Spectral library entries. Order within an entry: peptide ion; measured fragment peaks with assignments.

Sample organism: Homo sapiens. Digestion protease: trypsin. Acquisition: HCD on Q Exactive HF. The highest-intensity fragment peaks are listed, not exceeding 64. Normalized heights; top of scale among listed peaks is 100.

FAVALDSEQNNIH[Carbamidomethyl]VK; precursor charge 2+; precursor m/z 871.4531
120.0810 33 F immonium
129.1026 20 y1-H2O
130.0865 8 y1-NH3
136.0757 16
143.1172 7 int(AV-CO)
147.1125 13 y1
157.1333 9 int(AL-CO)
167.0932 8
171.1129 16 int(AV)
175.1189 14
185.1283 10 int(AL)
191.1179 27 a2
217.0815 13 int(SE)
219.1129 100 b2
242.1500 12 int(AVA)
246.1817 13 y2
272.1721 9
273.1595 14
290.1485 7
294.1543 11 int(H[Carbamidomethyl]V)
300.1546 7 int(ALD)
318.1820 69 b3
332.1964 10
361.2238 11 a4
389.2180 36 b4
403.2316 20
440.2627 45 y3
474.3076 9
553.3470 8 y4
620.8026 8 y10++
667.3940 12 y5
677.3383 13 y11++
712.8610 19 y12++
762.3995 13 y13++
773.3521 6
781.4322 21 y6
808.3917 7
862.4314 9
892.4636 17 y7-NH3
900.4631 7
901.4875 8
909.4951 20 y7
910.4833 7
979.4688 8
995.4148 14
1038.5372 18 y8
1094.4823 13
1108.5282 13
1109.5104 7
1111.6021 21
1125.5653 54 y9
1179.5459 8
1207.5734 9
1222.5791 8 y10-H2O
1223.5768 19 y10-NH3
1224.5604 10
1240.5934 90 y10
1278.5988 11
1319.6060 7
1336.6550 10 y11-NH3
1353.6786 57 y11
1407.6875 7 y12-NH3
1424.7107 44 y12
1524.7719 7
Est. probability: 0.90

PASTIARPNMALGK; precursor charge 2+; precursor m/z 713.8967
101.0715 13
110.0717 18
120.0811 35
129.1025 38 y1-H2O
130.0866 17 y1-NH3
136.0758 10
141.1024 11 a2
147.1130 38 y1
169.0976 12 b2
173.1287 100
175.1191 22
201.1236 40
204.1349 22 y2
267.1153 8
298.1071 27
317.2189 11 y3
348.1957 6
409.1392 20
471.2684 9
485.2141 10
519.7933 6
520.2761 6 b10++
541.2592 6
542.1819 12
555.7899 10 b11++
568.3195 11
570.3041 8
584.3061 7
598.2977 20
611.1959 6
613.7539 8
629.2097 32
661.8157 64
682.3561 10
685.3315 21
695.3370 15
697.4172 6
698.3824 6
704.3333 7
704.9066 7
742.2928 10
773.3627 6
782.3427 6
798.4124 11
800.3582 8
872.4372 7
879.3531 11
929.4022 14
941.5214 7
957.5310 10 y9
972.4449 6
990.3773 7
1000.4957 9
1001.4819 7
1079.4285 12
1110.5737 13 b11
1129.5179 7
1195.6567 9 a12
1208.4852 7
1223.6589 14 b12
1226.4998 24
1258.7057 11 y12
1280.6829 6 b13
1329.7513 6
Est. probability: 0.99